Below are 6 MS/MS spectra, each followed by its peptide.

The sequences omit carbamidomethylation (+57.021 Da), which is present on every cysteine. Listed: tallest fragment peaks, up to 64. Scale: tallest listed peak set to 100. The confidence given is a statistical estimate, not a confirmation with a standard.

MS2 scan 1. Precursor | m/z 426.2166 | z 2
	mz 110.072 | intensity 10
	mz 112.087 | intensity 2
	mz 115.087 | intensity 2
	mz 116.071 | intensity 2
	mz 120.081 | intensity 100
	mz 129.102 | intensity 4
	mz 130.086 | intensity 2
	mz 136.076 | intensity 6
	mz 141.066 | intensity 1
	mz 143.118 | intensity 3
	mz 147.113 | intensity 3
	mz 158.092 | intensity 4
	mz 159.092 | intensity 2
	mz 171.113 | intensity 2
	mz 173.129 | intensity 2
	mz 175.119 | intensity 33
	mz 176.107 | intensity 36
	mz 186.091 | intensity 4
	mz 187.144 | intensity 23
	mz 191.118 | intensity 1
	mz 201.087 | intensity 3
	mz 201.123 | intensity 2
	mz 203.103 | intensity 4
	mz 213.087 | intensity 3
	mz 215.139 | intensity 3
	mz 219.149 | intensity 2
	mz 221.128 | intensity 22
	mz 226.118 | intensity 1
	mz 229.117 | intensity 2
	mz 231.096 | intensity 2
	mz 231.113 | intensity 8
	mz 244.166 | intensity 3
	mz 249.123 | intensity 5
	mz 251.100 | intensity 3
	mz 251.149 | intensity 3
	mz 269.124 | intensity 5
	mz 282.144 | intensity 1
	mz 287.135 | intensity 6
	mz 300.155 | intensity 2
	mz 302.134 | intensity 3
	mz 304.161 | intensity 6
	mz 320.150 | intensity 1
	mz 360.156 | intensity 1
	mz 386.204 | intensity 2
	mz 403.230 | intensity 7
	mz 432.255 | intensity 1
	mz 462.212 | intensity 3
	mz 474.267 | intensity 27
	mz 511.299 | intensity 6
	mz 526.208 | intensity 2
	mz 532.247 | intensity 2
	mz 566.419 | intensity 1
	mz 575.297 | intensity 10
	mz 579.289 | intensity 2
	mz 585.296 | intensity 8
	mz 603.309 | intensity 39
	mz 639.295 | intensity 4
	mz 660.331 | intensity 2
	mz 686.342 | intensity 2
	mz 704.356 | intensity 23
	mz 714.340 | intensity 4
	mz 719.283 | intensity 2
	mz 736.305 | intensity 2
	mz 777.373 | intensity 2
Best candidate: FTEAVER
ID confidence: very strong
Other candidates: none
Mods: none
Precursor mass error: +0.2 ppm
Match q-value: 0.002
Peak identities:
| m/z | ion |
|---|---|
| 175.119 | y1 |
| 304.161 | y2 |
| 403.230 | y3 |
| 474.267 | y4 |
| 603.309 | y5 |
| 704.356 | y6 |
| 249.123 | b2 |
| 158.092 | y1-NH3 |
| 287.135 | y2-NH3 |
| 386.204 | y3-NH3 |
| 585.296 | y5-H2O |
| 686.342 | y6-H2O |
| 231.113 | b2-H2O |
| 360.156 | b3-H2O |
| 221.128 | a2 |
| 143.118 | int AV-CO |
| 171.113 | int AV |
| 201.087 | int EA |
| 201.123 | int VE-CO |
| 203.103 | int TE-CO |
| 213.087 | int TE-H2O |
| 229.117 | int VE |
| 231.096 | int TE |
| 282.144 | int EAV-H2O |
| 300.155 | int EAV |
| 302.134 | int TEA |
| 112.087 | imm(R-NH3) |
| 120.081 | imm(F) |

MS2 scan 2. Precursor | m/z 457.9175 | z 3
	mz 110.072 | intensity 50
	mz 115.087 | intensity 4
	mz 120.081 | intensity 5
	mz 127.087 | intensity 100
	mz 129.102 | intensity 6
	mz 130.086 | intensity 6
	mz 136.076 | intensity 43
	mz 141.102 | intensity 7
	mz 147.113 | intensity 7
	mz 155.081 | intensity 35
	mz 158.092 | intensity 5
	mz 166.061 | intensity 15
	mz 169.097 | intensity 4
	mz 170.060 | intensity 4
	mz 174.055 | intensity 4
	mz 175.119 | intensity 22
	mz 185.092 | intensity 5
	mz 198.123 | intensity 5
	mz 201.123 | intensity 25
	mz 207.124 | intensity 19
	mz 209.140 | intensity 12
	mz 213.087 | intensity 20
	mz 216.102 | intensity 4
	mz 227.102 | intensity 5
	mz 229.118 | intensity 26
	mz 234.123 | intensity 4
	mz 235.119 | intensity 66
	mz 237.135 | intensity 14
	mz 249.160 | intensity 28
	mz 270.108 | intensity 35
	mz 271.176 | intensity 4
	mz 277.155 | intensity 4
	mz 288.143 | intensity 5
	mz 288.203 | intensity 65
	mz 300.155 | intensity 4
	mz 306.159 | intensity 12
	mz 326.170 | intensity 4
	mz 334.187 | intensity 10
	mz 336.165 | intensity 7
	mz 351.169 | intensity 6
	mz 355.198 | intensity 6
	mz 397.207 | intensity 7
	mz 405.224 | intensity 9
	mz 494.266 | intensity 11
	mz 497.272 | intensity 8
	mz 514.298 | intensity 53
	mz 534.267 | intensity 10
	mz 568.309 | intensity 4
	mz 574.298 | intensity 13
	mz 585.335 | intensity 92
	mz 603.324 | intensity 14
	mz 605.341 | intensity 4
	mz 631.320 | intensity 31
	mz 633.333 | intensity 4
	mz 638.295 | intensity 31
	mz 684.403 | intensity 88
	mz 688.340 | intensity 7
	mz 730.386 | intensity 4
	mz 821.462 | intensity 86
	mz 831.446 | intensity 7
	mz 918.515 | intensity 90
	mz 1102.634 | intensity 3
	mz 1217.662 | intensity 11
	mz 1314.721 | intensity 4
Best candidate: GPDLAPHVAPELR
ID confidence: very strong
Other candidates: none
Mods: none
Precursor mass error: +0.0 ppm
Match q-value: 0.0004
Peak identities:
| m/z | ion |
|---|---|
| 175.119 | y1 |
| 288.203 | y2 |
| 514.298 | y4 |
| 585.335 | y5 |
| 684.403 | y6 |
| 821.462 | y7 |
| 918.515 | y8 |
| 1102.634 | y10 |
| 1217.662 | y11 |
| 1314.721 | y12 |
| 155.081 | b2 |
| 270.108 | b3 |
| 688.340 | b7 |
| 158.092 | y1-NH3 |
| 271.176 | y2-NH3 |
| 497.272 | y4-NH3 |
| 568.309 | y5-NH3 |
| 127.087 | a2 |
| 141.102 | int AP-CO |
| 169.097 | int AP |
| 185.092 | int PD-CO |
| 201.123 | int DL-CO |
| 207.124 | int PH-CO |
| 209.140 | int HV-CO |
| 213.087 | int PD |
| 227.102 | int PE |
| 229.118 | int DL |
| 235.119 | int PH |
| 237.135 | int HV |
| 300.155 | int DLA |
| 306.159 | int APH |
| 326.170 | int PDL |
| 334.187 | int PHV |
| 397.207 | int PDLA |
| 405.224 | int APHV |
| 631.320 | int PDLAPH |
| 110.072 | imm(H) |

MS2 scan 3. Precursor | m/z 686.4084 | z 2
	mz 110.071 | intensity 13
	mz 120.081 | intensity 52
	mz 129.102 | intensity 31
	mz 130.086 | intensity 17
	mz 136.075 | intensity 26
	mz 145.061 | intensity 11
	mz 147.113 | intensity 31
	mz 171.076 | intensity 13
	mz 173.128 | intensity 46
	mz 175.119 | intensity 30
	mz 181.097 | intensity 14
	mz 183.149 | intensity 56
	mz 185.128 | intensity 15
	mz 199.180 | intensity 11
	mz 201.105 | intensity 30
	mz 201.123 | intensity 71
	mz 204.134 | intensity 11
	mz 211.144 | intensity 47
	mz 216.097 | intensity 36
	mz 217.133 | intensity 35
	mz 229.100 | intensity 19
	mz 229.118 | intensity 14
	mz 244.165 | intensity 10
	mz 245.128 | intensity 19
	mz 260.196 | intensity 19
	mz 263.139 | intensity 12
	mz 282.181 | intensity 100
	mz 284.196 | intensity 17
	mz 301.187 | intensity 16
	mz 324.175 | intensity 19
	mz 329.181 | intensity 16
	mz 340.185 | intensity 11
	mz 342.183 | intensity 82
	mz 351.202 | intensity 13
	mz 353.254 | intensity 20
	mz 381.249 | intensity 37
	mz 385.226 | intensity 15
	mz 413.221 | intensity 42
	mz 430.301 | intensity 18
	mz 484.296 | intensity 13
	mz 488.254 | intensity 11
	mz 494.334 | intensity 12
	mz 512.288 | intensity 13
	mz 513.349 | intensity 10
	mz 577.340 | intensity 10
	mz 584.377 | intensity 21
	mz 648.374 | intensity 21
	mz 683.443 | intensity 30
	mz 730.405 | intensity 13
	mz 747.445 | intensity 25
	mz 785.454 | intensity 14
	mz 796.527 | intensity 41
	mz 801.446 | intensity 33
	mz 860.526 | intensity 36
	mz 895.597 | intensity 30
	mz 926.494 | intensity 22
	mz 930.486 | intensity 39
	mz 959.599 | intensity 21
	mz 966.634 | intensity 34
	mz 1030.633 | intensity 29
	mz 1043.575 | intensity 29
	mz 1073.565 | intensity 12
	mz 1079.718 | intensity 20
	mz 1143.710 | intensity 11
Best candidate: MPLAVIVAM[Oxidation]GILK
ID confidence: very strong
Other candidates: none
Mods: oxidation on M9
Precursor mass error: -0.5 ppm
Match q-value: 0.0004
Peak identities:
| m/z | ion |
|---|---|
| 147.113 | y1 |
| 260.196 | y2 |
| 430.301 | y4 |
| 577.340 | y5 |
| 648.374 | y6 |
| 747.445 | y7 |
| 860.526 | y8 |
| 959.599 | y9 |
| 1030.633 | y10 |
| 1143.710 | y11 |
| 229.100 | b2 |
| 342.183 | b3 |
| 413.221 | b4 |
| 512.288 | b5 |
| 129.102 | y1-H2O |
| 130.086 | y1-NH3 |
| 584.377 | y6-CH4SO |
| 683.443 | y7-CH4SO |
| 796.527 | y8-CH4SO |
| 895.597 | y9-CH4SO |
| 966.634 | y10-CH4SO |
| 1079.718 | y11-CH4SO |
| 324.175 | b3-H2O |
| 201.105 | a2 |
| 385.226 | a4 |
| 484.296 | a5 |
| 282.181 | int PLA |
| 284.196 | int LAV |
| 381.249 | int PLAV |
| 494.334 | int PLAVI |

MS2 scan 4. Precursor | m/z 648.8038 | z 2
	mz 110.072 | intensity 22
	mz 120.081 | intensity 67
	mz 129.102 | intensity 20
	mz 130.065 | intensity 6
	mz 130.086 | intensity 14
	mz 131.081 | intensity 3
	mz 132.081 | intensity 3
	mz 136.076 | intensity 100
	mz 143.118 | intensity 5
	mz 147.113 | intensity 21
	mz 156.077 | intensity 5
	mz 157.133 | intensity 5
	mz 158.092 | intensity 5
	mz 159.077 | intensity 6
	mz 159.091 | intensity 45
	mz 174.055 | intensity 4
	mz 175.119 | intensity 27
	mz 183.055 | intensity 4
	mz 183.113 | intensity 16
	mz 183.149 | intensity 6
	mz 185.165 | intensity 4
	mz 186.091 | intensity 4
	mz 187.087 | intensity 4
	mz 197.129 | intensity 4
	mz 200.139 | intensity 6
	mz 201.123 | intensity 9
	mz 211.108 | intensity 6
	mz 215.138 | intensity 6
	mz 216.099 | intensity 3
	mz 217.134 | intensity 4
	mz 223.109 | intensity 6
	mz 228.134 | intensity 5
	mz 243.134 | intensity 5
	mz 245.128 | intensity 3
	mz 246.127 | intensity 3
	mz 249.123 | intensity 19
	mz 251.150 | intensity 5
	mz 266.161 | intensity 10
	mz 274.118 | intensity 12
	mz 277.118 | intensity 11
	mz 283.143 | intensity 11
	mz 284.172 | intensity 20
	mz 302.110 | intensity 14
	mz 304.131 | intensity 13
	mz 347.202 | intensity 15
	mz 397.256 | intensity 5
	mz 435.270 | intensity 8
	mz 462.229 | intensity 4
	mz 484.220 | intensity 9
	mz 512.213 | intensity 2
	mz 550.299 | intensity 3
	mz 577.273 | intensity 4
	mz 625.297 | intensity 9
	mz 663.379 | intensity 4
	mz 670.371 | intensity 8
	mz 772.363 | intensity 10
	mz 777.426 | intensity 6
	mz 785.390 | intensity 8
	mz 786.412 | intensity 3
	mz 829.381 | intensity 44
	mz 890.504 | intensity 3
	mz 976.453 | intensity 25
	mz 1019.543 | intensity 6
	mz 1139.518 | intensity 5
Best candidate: [Gln->pyro-Glu]-QVDWDSWLHK
ID confidence: very strong
Other candidates: none
Mods: cyclisation to pyroglutamate on the N-terminus
Precursor mass error: -0.3 ppm
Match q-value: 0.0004
Peak identities:
| m/z | ion |
|---|---|
| 147.113 | y1 |
| 284.172 | y2 |
| 397.256 | y3 |
| 670.371 | y5 |
| 785.390 | y6 |
| 211.108 | b2 |
| 512.213 | b4 |
| 129.102 | y1-H2O |
| 130.086 | y1-NH3 |
| 266.161 | y2-H2O |
| 183.113 | a2 |
| 484.220 | a4 |
| 110.072 | imm(H) |
| 159.091 | imm(W) |

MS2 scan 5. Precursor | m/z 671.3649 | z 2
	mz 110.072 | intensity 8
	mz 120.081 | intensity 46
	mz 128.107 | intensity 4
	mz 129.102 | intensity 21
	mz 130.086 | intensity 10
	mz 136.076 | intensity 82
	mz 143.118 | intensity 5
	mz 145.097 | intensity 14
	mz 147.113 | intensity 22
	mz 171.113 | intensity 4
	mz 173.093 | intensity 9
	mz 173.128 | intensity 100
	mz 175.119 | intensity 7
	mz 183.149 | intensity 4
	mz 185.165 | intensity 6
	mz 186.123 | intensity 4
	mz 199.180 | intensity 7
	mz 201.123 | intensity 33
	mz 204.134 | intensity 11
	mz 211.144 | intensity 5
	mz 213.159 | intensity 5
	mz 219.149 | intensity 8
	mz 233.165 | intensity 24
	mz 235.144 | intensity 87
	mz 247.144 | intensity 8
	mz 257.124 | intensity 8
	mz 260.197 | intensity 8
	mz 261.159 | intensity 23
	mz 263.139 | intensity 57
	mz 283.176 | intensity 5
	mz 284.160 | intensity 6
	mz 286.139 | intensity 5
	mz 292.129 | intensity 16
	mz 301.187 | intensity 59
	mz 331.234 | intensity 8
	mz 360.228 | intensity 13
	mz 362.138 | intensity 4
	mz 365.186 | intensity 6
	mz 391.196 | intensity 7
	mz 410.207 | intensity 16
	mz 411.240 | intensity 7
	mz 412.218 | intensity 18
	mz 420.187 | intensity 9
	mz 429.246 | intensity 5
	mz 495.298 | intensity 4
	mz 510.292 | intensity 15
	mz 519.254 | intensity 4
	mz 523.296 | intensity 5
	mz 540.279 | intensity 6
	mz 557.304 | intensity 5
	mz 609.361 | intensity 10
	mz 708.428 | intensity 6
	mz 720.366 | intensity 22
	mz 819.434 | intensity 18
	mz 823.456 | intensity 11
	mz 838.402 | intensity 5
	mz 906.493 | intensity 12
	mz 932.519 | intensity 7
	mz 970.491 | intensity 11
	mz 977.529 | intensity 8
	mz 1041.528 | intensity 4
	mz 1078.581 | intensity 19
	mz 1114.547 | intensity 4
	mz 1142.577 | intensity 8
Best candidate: YVFLVYQQPGK
ID confidence: very strong
Other candidates: none
Mods: none
Precursor mass error: +1.8 ppm
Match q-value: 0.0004
Peak identities:
| m/z | ion |
|---|---|
| 147.113 | y1 |
| 204.134 | y2 |
| 301.187 | y3 |
| 429.246 | y4 |
| 557.304 | y5 |
| 720.366 | y6 |
| 819.434 | y7 |
| 932.519 | y8 |
| 263.139 | b2 |
| 410.207 | b3 |
| 523.296 | b4 |
| 129.102 | y1-H2O |
| 130.086 | y1-NH3 |
| 186.123 | y2-H2O |
| 283.176 | y3-H2O |
| 284.160 | y3-NH3 |
| 412.218 | y4-NH3 |
| 540.279 | y5-NH3 |
| 235.144 | a2 |
| 495.298 | a4 |
| 185.165 | int LV-CO |
| 213.159 | int LV |
| 219.149 | int VF-CO |
| 233.165 | int FL-CO |
| 247.144 | int VF |
| 257.124 | int QQ |
| 261.159 | int FL |
| 292.129 | int YQ |
| 360.228 | int VFL |
| 391.196 | int VYQ |
| 420.187 | int YQQ |
| 519.254 | int VYQQ |
| 120.081 | imm(F) |
| 136.076 | imm(Y) |

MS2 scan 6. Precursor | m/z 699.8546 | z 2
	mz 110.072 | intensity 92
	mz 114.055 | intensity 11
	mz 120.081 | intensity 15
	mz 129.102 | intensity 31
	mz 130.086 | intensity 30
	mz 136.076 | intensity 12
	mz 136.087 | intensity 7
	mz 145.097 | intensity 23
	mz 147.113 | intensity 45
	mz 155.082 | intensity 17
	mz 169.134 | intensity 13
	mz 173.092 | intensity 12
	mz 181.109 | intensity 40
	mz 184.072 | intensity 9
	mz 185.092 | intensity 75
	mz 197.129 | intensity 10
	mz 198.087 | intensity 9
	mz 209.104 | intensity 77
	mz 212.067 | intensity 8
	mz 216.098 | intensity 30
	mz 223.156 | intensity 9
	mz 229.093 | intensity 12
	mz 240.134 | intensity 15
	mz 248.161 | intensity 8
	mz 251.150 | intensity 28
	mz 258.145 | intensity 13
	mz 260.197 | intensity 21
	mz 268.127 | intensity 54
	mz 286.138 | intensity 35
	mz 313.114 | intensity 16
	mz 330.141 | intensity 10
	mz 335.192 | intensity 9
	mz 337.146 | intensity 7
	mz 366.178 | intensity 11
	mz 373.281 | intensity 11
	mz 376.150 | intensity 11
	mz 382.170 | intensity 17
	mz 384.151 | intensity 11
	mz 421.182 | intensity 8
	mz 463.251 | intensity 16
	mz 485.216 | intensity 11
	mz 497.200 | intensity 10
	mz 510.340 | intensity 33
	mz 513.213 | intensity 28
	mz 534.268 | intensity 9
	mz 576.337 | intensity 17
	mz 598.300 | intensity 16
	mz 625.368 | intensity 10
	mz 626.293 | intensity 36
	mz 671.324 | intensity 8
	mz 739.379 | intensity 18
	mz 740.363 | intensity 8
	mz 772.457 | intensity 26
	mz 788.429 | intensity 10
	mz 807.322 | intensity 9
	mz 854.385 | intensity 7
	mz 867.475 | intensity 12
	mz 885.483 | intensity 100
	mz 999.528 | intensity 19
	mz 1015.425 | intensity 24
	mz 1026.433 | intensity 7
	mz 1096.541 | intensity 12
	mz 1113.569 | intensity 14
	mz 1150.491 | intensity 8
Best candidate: [Acetyl]-AATNNPYDHLLK
ID confidence: very strong
Other candidates: none
Mods: acetylation on the N-terminus
Precursor mass error: +0.5 ppm
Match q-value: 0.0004
Peak identities:
| m/z | ion |
|---|---|
| 147.113 | y1 |
| 260.197 | y2 |
| 373.281 | y3 |
| 510.340 | y4 |
| 625.368 | y5 |
| 788.429 | y6 |
| 885.483 | y7 |
| 999.528 | y8 |
| 1113.569 | y9 |
| 114.055 | b1 |
| 185.092 | b2 |
| 286.138 | b3 |
| 1026.433 | b9 |
| 129.102 | y1-H2O |
| 130.086 | y1-NH3 |
| 867.475 | y7-H2O |
| 1096.541 | y9-NH3 |
| 268.127 | b3-H2O |
| 382.170 | b4-H2O |
| 497.200 | b5-NH3 |
| 258.145 | a3 |
| 145.097 | int AT-CO |
| 155.082 | int AT-H2O |
| 173.092 | int AT |
| 198.087 | int TN-H2O |
| 216.098 | int TN |
| 223.156 | int HL-CO |
| 229.093 | int NN |
| 251.150 | int HL |
| 330.141 | int TNN |
| 366.178 | int DHL |
| 376.150 | int PYD |
| 513.213 | int PYDH |
| 626.293 | int PYDHL |
| 739.379 | int PYDHLL |
| 110.072 | imm(H) |
| 136.076 | imm(Y) |

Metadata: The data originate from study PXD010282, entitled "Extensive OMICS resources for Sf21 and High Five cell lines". Species listed for the study: Spodoptera frugiperda and Trichoplusia ni. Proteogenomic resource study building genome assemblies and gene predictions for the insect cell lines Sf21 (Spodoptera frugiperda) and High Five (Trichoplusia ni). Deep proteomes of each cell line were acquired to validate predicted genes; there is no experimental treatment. The proteins were cleaved with trypsin. These are deconvoluted peaks, so an ion of higher charge, the precursor included, can appear at its 1+ m/z.